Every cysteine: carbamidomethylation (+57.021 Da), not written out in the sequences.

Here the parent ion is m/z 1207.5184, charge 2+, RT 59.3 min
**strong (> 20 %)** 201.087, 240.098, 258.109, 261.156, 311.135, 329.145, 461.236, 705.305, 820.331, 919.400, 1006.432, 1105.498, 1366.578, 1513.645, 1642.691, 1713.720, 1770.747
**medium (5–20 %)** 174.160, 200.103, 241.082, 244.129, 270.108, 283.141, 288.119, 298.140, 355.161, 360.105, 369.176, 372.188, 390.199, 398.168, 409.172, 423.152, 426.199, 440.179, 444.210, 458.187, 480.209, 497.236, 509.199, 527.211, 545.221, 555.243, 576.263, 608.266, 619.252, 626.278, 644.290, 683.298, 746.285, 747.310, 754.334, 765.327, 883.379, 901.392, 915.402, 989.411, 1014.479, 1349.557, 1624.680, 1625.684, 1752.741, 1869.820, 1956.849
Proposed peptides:
1. EQAESVGAEFCTVSVDEDAENK, probability 99%
Mods: only the fixed ones | Formula: C98H152N26O43S | Backbone bonds with an ion: 18 of 21 | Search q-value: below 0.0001
Peaks accounted for:
* 200.103 = internal QA
* 201.087 = internal AE
* 240.098 = b2-H2O
* 241.082 = b2-NH3
* 244.129 = y2-NH3
* 258.109 = b2
* 261.156 = y2
* 270.108 = internal AES-H2O
* 288.119 = internal AES
* 311.135 = b3-H2O
* 329.145 = b3
* 360.105 = internal DED
* 372.188 = y3-H2O
* 390.199 = y3
* 440.179 = b4-H2O
* 444.210 = y4-NH3
* 458.187 = b4
* 461.236 = y4
* 527.211 = b5-H2O
* 545.221 = b5
* 576.263 = y5
* 626.278 = b6-H2O
* 644.290 = b6
* 683.298 = b7-H2O
* 705.305 = y6
* 754.334 = b8-H2O
* 820.331 = y7
* 883.379 = b9-H2O
* 901.392 = b9
* 919.400 = y8
* 989.411 = y9-NH3
* 1006.432 = y9
* 1105.498 = y10
* 1349.557 = y12-NH3
* 1366.578 = y12
* 1513.645 = y13
* 1624.680 = y14-H2O
* 1625.684 = y14-H2O isotope
* 1642.691 = y14
* 1713.720 = y15
* 1752.741 = y16-H2O
* 1770.747 = y16
* 1869.820 = y17
* 1956.849 = y18

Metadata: Organism(s): Entamoeba histolytica HM-1:IMSS. The sample: strain: HM-1:IMSS; material: trophozoites; genotype: HA-EhRacM overexpression; treatment: DSP crosslinking; medium: BIS medium; extract: anti-HA co-immunoprecipitation eluate. Enzyme used for proteolysis: trypsin. The spectra were recorded on Orbitrap Fusion Lumos.